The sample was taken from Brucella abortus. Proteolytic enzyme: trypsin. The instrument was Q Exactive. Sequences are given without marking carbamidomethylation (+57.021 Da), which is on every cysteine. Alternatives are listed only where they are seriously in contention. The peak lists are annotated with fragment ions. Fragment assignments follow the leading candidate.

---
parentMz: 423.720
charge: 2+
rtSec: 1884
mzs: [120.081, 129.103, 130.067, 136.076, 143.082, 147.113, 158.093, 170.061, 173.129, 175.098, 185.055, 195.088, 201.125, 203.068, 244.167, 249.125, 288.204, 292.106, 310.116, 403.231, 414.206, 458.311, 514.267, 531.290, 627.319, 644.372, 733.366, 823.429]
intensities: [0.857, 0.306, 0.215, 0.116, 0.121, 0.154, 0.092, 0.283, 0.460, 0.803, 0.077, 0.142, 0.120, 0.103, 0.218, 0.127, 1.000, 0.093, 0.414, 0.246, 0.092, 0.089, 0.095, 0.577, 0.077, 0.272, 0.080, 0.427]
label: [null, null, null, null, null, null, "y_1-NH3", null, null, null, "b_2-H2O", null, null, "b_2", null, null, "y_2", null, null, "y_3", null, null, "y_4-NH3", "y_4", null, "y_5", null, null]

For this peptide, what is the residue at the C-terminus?
Arginine [R].

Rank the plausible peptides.
#1 DSLQDLR [0.99]

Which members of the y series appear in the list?
y2, y3, y4 and y5.